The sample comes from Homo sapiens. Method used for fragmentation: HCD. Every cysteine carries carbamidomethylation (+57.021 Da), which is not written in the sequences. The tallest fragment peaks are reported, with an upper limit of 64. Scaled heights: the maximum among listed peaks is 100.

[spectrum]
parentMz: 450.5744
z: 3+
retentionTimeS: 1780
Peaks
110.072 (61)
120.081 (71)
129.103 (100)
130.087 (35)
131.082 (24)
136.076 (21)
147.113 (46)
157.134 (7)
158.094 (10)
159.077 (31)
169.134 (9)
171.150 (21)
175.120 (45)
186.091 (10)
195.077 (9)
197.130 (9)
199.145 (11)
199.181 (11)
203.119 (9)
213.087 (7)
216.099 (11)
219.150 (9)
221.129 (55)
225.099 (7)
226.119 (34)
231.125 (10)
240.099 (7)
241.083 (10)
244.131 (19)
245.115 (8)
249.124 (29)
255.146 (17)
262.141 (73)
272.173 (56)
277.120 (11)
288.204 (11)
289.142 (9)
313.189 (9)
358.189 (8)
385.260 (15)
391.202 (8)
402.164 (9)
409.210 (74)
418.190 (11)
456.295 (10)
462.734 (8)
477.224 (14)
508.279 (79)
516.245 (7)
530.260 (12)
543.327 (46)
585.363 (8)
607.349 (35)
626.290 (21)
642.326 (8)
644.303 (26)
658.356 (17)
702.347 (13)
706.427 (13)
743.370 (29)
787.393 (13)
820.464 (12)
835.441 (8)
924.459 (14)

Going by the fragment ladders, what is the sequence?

Precursor m/z 450.5744, charge 3+, neutral mass 1348.701 Da.

We read the y series from the C-terminus, starting from water plus a proton (19.018):
y1 147.113: +128.095 = K
y2 262.141: +115.028 = D
y3 409.210: +147.069 = F
y4 508.279: +99.069 = V
y5 607.349: +99.070 = V
y7 820.464: +213.115 = a gap consistent with G + R, or N + V
From: last y ion; to: whole peptide (MH+); difference: 529.24 = residues not identified by this step

b ladder (N-terminus first), start = proton (1.007):
b2 159.077: +158.070 = a gap consistent with A + S, or G + T
b3 216.099: +57.022 = G
b(n) 402.164: +186.065 = a gap consistent with W, or A + D, or E + G
b(n) 530.260: +128.096 = K
b(n) 644.303: +114.043 = N
b(n) 743.370: +99.067 = V

So far the sequence reads {158.070}G{186.065}KNVVVFDK, with masses in place of the unread parts.

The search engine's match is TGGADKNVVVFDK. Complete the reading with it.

158.070: TG, 158.069 by calculation
186.065: AD, 186.064 by calculation
Whole peptide: calculated 1348.699 Da, measured 1348.701.

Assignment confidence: high, 99%
Peak identities:
- imm(F), 120.081
- y1-18, 129.103
- y1-17, 130.087
- a2, 131.082
- y1, 147.113
- b2, 159.077
- int VV-28, 171.150
- int VV, 199.145
- b3, 216.099
- y2-18, 244.131
- y2-17, 245.115
- y2, 262.141
- int NVV, 313.189
- y3-18, 391.202
- b5, 402.164
- y3, 409.210
- y4, 508.279
- b6, 530.260
- y5, 607.349
- b7-18, 626.290
- b7, 644.303
- b8, 743.370
- y7, 820.464
Apparently also in the isolation window: TFEELKKHEDSAIPR, charge 4, m/z 450.74; its peaks: y1 175.120, b2 249.124, y2 272.173, y3 385.260, y4 456.295, y5 543.327, y6 658.356, y7 787.393, y8 924.459